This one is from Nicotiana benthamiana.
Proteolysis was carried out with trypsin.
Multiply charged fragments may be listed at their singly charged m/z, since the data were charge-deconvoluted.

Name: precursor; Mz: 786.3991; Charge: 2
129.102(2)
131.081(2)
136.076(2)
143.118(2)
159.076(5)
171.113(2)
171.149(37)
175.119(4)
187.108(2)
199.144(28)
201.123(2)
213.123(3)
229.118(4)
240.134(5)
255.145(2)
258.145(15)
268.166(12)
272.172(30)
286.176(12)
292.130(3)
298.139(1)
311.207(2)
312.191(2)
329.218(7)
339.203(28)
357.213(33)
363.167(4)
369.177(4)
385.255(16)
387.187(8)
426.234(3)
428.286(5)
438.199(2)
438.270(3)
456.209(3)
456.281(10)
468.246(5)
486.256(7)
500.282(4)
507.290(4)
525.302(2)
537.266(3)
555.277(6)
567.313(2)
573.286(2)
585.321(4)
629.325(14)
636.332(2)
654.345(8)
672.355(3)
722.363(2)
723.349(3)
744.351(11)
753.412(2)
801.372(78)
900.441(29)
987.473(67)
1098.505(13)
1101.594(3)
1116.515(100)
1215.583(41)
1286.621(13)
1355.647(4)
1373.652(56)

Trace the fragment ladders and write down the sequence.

For precursor m/z 786.3991 and charge 2+: neutral mass 1570.784 Da.

In the y series, reading runs from the C-terminus and begins at water plus a proton (19.018):
y1 175.119: +156.101 = R
y2 272.172: +97.053 = P
y3 385.255: +113.083 = L/I
y4 500.282: +115.027 = D
y5 629.325: +129.043 = E
y6 744.351: +115.026 = D
y7 801.372: +57.021 = G
y8 900.441: +99.069 = V
y9 987.473: +87.032 = S
y10 1116.515: +129.042 = E
y11 1215.583: +99.068 = V
y12 1286.621: +71.038 = A
y13 1373.652: +87.031 = S
Last y -> MH+ (whole peptide): 198.14 = a mass that would fit V + V

b ladder (N-terminus first), start = proton (1.007):
b2 199.144: +198.137 = a mass that would fit V + V
b3 286.176: +87.032 = S
b4 357.213: +71.037 = A
b5 456.281: +99.068 = V
b6 585.321: +129.040 = E
b7 672.355: +87.034 = S

From these steps alone: {198.137}SAVESVGDEDLPR. Leu and Ile weigh the same, so both are written L.

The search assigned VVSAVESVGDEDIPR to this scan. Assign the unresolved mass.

198.137 Da is VV, whose residues add up to 198.137.
Whole peptide: calculated 1570.784 Da, measured 1570.784.

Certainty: almost certain
Peak labels:
SA-CO internal	131.08
AV-CO internal	143.12
SA internal	159.08
AV internal	171.11
a2	171.15
y1	175.12
VS internal	187.11
b2	199.14
VE-CO internal	201.12
VE internal	229.12
VSA-H2O internal	240.13
y2-NH3	255.15
VSA internal	258.15
b3-H2O	268.17
y2	272.17
b3	286.18
a4	329.22
b4-H2O	339.20
b4	357.21
y3	385.26
SAVE internal	387.19
a5	428.29
b5-H2O	438.27
b5	456.28
y4	500.28
b6-H2O	567.31
b6	585.32
y5	629.33
b7-H2O	654.35
b7	672.36
y6	744.35
b8-H2O	753.41
y7	801.37
y8	900.44
y9	987.47
y10-H2O	1098.51
y10	1116.52
y11	1215.58
y12	1286.62
y13-H2O	1355.65
y13	1373.65